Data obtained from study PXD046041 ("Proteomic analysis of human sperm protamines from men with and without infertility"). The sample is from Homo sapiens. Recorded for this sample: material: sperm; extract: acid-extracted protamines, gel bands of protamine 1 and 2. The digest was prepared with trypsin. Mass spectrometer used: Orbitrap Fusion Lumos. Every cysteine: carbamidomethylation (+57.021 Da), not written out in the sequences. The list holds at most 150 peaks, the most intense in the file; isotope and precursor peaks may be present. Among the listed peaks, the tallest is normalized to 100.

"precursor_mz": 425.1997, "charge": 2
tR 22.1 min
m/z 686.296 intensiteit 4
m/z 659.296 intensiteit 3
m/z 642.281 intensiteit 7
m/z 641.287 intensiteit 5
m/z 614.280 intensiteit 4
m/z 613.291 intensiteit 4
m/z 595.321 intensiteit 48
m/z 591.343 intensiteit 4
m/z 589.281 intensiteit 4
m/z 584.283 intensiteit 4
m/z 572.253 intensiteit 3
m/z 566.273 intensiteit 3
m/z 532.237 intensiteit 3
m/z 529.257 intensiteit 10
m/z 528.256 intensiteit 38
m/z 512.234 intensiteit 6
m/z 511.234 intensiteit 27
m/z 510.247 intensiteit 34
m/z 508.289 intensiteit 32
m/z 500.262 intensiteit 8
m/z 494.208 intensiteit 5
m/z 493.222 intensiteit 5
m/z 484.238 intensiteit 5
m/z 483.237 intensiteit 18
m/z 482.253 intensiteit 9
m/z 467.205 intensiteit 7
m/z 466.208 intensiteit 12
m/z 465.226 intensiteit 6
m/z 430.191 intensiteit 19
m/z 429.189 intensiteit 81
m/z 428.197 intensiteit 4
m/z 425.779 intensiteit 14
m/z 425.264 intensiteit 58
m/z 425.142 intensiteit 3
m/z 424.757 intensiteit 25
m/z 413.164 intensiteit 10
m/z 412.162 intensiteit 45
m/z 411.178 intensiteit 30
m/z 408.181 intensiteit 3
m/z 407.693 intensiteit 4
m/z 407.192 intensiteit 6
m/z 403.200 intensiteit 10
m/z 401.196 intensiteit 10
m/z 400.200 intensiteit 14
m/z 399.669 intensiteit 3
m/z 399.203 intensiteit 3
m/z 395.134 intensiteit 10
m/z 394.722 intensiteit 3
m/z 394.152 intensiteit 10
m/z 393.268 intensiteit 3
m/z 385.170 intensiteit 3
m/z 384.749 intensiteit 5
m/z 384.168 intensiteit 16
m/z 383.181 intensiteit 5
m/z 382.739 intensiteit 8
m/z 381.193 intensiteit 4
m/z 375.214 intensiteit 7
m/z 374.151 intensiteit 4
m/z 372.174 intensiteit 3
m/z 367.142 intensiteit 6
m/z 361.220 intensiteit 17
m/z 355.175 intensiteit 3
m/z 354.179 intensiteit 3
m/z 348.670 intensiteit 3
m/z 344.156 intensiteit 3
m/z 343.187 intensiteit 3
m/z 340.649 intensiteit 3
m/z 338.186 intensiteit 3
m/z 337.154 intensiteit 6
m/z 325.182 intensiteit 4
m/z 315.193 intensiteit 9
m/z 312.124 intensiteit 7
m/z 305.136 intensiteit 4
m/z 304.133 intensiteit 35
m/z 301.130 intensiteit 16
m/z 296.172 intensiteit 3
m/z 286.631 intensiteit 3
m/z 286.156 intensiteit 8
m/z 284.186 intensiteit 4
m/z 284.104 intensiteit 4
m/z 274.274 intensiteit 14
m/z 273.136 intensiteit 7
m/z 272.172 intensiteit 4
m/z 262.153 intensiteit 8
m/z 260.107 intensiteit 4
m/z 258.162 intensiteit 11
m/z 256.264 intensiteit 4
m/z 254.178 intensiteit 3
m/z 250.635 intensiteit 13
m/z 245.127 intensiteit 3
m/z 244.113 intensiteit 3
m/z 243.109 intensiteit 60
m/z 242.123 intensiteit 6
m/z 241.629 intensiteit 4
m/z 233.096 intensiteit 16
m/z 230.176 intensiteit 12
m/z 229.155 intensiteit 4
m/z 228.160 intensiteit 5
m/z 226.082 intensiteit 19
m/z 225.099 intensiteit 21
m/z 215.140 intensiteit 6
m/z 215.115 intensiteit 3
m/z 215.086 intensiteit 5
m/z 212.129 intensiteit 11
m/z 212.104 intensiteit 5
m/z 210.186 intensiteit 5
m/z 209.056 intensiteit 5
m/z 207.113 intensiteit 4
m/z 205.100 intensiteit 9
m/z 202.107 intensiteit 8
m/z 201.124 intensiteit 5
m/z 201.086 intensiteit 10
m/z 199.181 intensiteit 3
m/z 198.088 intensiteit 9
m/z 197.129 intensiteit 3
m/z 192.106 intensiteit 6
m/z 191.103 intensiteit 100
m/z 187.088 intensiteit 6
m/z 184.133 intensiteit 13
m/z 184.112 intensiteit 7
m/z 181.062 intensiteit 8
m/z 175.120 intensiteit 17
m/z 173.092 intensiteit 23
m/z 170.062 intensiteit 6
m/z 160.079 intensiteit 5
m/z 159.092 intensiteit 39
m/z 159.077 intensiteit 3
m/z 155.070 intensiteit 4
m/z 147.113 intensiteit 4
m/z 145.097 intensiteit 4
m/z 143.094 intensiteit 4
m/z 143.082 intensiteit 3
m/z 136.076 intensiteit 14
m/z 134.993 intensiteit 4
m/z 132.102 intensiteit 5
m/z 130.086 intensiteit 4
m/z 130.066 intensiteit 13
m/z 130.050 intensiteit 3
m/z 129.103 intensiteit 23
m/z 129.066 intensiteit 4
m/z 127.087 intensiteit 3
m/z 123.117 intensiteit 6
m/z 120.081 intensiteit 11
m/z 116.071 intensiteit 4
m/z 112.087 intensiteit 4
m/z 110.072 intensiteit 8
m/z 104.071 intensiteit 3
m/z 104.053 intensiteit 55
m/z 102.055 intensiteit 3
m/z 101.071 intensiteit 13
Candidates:
1. QNWVMTA | 85%
Theoretical neutral mass: 848.3851 Da; Precursor error: -0.3 ppm; Share of listed intensity explained: 50%; Cleavages seen: 4 of 6; From protein: Chymotrypsin-like elastase family member 1 (CELA1, Q9UNI1); Position in protein: 55-61; Species: Homo sapiens; Order not fixed by the main ion series: Q1-N2, T6-A7
Ions assigned: 101.071 -> a_1 | 104.053 -> imm(M) | 159.092 -> imm(W) | 173.092 -> y_2-H2O | 191.103 -> y_2 | 192.106 -> y_2 isotope | 205.100 -> internal MT-CO | 215.086 -> internal MT-H2O | 215.115 -> a_2 | 225.099 -> b_2-H2O | 226.082 -> b_2-NH3 | 233.096 -> internal MT | 243.109 -> b_2 | 244.113 -> b_2 isotope | 258.162 -> internal WV-CO | 273.136 -> internal NW-CO | 286.156 -> internal WV | 301.130 -> internal NW | 304.133 -> y_3-H2O | 305.136 -> y_3-H2O isotope | 400.200 -> internal NWV | 401.196 -> a_3 | 403.200 -> y_4-H2O | 411.178 -> b_3-H2O | 412.162 -> b_3-NH3 | 413.164 -> b_3-NH3 isotope | 429.189 -> b_3 | 430.191 -> b_3 isotope | 500.262 -> a_4 | 510.247 -> b_4-H2O | 511.234 -> b_4-NH3 | 512.234 -> b_4-NH3 isotope | 528.256 -> b_4 | 529.257 -> b_4 isotope | 589.281 -> y_5-H2O | 641.287 -> b_5-H2O | 642.281 -> b_5-NH3 | 659.296 -> b_5